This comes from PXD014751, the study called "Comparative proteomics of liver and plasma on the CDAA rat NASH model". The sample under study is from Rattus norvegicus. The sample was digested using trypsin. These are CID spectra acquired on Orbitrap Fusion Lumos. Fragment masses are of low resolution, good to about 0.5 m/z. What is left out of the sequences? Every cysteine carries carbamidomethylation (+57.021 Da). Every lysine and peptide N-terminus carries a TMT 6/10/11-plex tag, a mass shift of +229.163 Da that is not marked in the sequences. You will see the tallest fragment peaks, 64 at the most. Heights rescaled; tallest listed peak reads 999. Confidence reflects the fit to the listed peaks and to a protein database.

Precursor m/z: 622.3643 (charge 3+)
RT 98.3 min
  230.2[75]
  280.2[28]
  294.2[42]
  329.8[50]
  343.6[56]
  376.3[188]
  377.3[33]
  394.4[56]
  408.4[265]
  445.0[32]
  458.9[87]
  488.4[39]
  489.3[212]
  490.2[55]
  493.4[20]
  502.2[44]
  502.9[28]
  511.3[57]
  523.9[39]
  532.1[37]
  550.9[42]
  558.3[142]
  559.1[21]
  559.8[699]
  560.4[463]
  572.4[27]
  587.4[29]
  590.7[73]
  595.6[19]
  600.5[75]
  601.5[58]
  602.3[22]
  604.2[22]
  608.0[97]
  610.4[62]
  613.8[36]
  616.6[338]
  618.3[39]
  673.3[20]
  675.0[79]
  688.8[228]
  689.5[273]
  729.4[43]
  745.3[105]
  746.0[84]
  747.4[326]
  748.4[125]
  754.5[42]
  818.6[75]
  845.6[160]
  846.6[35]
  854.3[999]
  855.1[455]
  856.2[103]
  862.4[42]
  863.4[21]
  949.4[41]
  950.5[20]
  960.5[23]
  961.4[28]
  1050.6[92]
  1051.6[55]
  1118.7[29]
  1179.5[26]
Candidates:
1) KVETSDEEIK, probability 0.99
Elemental formula: C73[13C]12H144N15[15N]3O27 | Calculated monoisotopic mass: 1864.0762 Da | Error: -2.7 ppm | Matched intensity: 45% | Residues the ladder does not order: none
Ion assignments:
ion	m/z
b1^2	294.2
y1	376.3
y1+i	377.3
b3^2	408.4
b4^2	458.9
y2	489.3
y2+i	490.2
b5^2	502.2
b6^2	559.8
b1	587.4
y3-H2O	600.5
p-H2O^3	616.6
y3	618.3
b8^2	688.8
y4-H2O	729.4
b9^2	745.3
y4	747.4
y4+i	748.4
y5	862.4
y5+i	863.4
y6	949.4
y6+i	950.5
y7	1050.6
y7+i	1051.6
b6	1118.7
y8	1179.5